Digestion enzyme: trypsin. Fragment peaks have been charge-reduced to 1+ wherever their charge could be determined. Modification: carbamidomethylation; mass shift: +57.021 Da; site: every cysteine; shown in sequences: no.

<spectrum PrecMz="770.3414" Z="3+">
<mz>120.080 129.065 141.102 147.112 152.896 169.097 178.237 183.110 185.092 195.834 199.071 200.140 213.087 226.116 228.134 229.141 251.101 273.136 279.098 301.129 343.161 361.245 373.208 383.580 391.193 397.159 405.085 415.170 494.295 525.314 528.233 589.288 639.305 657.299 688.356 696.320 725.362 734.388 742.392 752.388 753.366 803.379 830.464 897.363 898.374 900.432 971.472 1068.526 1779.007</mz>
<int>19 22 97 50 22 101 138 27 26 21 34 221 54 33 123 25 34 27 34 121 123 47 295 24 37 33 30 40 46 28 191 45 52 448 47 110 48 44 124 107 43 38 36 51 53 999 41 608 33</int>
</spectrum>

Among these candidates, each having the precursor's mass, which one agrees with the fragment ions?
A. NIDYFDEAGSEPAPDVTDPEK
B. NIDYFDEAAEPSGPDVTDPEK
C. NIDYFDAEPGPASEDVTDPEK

A, that is, NIDYFDEAGSEPAPDVTDPEK. In terms of matched b and y ions, the counts are 11 for A, 9 for B and 7 for C.

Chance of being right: 99%
Annotation:
m/z 120.080: imm(F)
m/z 129.065: int. AG
m/z 141.102: int. PA-CO
m/z 147.112: y1
m/z 169.097: int. PA
m/z 185.092: int. PD-CO
m/z 200.140: a2
m/z 213.087: int. PD
m/z 228.134: b2
m/z 251.101: int. DY-CO
m/z 279.098: int. DY
m/z 343.161: b3
m/z 373.208: y3
m/z 528.233: int. PDVTD
m/z 589.288: y5
m/z 688.356: y6
m/z 803.379: y7
m/z 897.363: b7
m/z 898.374: b7 isotope
m/z 900.432: y8
m/z 971.472: y9
m/z 1068.526: y10